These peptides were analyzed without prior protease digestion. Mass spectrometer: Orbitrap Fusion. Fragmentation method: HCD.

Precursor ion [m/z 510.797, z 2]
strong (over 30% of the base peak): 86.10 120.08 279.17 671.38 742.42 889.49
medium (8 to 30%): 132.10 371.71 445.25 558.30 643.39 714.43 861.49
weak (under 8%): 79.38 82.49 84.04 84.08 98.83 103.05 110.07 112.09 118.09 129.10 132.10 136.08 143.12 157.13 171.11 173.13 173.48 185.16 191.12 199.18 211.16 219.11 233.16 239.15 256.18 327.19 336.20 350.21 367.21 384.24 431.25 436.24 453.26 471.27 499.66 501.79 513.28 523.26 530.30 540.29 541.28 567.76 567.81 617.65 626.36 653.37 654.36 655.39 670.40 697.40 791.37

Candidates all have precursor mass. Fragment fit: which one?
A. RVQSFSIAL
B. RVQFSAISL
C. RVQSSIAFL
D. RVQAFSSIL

(C)
Matches among the b and y ions: 6 for A, 5 for B, 13 for C and 5 for D.

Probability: 99%
Fragment matches:
b7: 742.42
immonium F: 120.08
immonium L/I: 86.10
b8: 889.49
y2: 279.17
b6: 671.38
a7: 714.43
b8++: 445.25
a6: 643.39
y1: 132.10
b7++: 371.71
b5: 558.30
a8: 861.49
a5: 530.30
b5-H2O: 540.29
internal-AF-CO: 191.12
internal-AF: 219.11
precursor-H2O++: 501.79
b3: 384.24
y3: 350.21
b8-H2O++: 436.24
immonium Q-NH3: 84.04
b4: 471.27
b5-NH3: 541.28
b4-H2O: 453.26
b2-NH3: 239.15
b6-H2O: 653.37
b6-H2O++: 327.19
b6++: 336.20
immonium R-NH3: 112.09
b6-NH3: 654.36
b2: 256.18
b3-NH3: 367.21